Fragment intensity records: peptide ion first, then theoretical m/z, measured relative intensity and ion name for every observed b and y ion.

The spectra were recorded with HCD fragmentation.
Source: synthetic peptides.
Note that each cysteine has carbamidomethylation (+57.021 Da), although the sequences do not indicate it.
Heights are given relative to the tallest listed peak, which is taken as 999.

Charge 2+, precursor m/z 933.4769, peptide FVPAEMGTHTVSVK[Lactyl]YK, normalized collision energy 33
147.113	199	y1+
247.144	99	b2+
310.176	181	y2+
510.292	178	y3+
696.393	111	y5+
761.882	121	y13++
795.461	171	y6+
810.409	999	y14++
1033.568	211	y8+
1191.637	128	y10+
1619.810	209	y14+

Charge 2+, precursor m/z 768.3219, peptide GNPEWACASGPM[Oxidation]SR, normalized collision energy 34
172.072	402	b2+
175.119	596	y1+
269.124	212	b3+
506.239	449	y4+
563.261	732	y5+
584.246	303	b5+
650.293	999	y6+
721.330	955	y7+

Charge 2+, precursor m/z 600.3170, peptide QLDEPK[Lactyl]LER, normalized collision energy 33
175.119	152	y1+
242.150	44	b2+
304.162	112	y2+
357.177	68	b3+
357.711	352	y5++
417.246	153	y3+
486.219	7	b4+
536.288	7	y8++
617.362	91	y4+
714.414	999	y5+
843.457	222	y6+
958.484	658	y7+
1025.515	6	b8+
1071.568	75	y8+

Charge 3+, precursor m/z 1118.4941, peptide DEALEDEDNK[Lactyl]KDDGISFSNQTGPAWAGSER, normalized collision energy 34
175.119	505	y1+
245.077	781	b2+
304.162	83	y2+
316.114	782	b3+
391.194	81	y3+
429.198	177	b4+
448.215	368	y4+
519.252	721	y5+
558.241	88	b5+
705.331	352	y6+
873.421	580	y8+
930.443	999	y9+
1031.490	705	y10+
1159.549	152	y11+
1273.592	173	y12+
1360.624	184	y13+
1594.724	176	y15+

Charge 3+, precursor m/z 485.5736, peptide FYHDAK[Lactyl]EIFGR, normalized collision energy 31
175.119	321	y1+
190.108	35	y3++
232.140	295	y2+
246.650	62	y4++
311.171	21	y5++
379.209	999	y3+
411.229	4	y6++
417.693	29	b6++
446.748	16	y7++
448.198	101	b3+
482.214	24	b7++
492.293	400	y4+
563.225	112	b4+
572.791	22	y9++
621.336	477	y5+
634.262	192	b5+
654.323	27	y10++
821.452	17	y6+
834.378	139	b6+
892.489	7	y7+
963.421	178	b7+
1007.516	43	y8+

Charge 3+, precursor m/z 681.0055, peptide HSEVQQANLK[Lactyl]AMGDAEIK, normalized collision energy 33
147.113	206	y1+
225.098	109	b2+
260.197	203	y2+
291.138	144	b5++
354.141	118	b3+
355.167	186	b6++
389.239	62	y3+
390.685	123	b7++
447.707	23	b8++
453.209	302	b4+
460.277	204	y4+
504.249	144	b9++
517.763	41	y9++
574.305	29	y10++
575.304	66	y5+
581.268	371	b5+
604.307	20	b10++
631.326	86	y11++
632.325	402	y6+
709.326	304	b6+
763.365	424	y7+
780.363	256	b7+
834.403	999	y8+
894.406	428	b8+
1007.490	582	b9+
1034.519	398	y9+
1147.603	106	y10+
1207.607	25	b10+
1261.646	84	y11+
1278.644	29	b11+

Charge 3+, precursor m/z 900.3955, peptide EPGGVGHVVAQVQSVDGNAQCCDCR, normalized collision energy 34
175.119	284	y1+
227.103	50	b2+
335.150	999	y2+
450.177	108	y3+
516.267	144	b11++
565.801	47	b12++
610.207	275	y4+
634.294	141	b7+
733.363	117	b8+
770.238	648	y5+
832.431	177	b9+
898.296	461	y6+
901.445	168	b19++
903.468	247	b10+
969.334	370	y7+
1031.527	298	b11+
1083.376	199	y8+
1130.595	220	b12+
1140.398	787	y9+
1255.425	725	y10+
1258.654	47	b13+
1354.493	237	y11+
1441.525	379	y12+
1668.652	55	y14+